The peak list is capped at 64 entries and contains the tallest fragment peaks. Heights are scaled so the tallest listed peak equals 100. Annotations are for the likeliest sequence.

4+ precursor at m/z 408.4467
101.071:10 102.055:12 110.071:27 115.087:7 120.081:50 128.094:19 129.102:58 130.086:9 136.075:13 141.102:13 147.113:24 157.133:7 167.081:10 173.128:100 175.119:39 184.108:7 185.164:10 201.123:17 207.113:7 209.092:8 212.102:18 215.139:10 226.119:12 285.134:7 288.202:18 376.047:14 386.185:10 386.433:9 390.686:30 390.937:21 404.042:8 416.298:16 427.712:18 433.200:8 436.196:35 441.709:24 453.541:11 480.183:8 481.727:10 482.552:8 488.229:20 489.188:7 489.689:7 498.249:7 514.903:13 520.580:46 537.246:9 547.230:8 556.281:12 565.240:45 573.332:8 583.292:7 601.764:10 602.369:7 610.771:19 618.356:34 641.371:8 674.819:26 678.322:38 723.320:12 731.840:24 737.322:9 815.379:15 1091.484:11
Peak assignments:
  175.12 y1 +R
  436.20 y3 +TC[+57.0215]
  565.24 y4 +E
  678.32 y5 +L
  815.38 y6 +H
  481.73 y7++ +F
  1091.48 y8 +E
  610.77 y9++ +E
  674.82 y10++ +K
  731.84 y11++ +N
  488.23 y11+++
  520.58 y12+++ +P
  390.69 y12++++
  547.23 y4-H2O
  537.25 y8-H2O++
  601.76 y9-H2O++
  723.32 y11-NH3++
  141.10 a2
  102.06 imm(E)
  110.07 imm(H)
  120.08 imm(F)
  390.94 y12++++ iso1
Suggested sequence: APNKEEFHLETC[+57.0215]R
Conf.: confident, 99%
Bonds covered: 11 of 12
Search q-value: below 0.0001
Precursor neutral mass: 1629.758 Da

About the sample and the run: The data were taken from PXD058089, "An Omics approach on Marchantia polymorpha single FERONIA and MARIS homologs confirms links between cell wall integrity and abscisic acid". Sample origin: Marchantia polymorpha. Conditions of this sample: run type: fraction series; material: thallus with rhizoids; pooled conditions: Tak-1, Tak-2, Mpfer-1, Mpmri-1; extract: strong cation exchange fractionation; fraction: SCX fraction 8. Proteolytic enzyme: trypsin. For these measurements the instrument was Q Exactive Plus and fragmentation was done by HCD.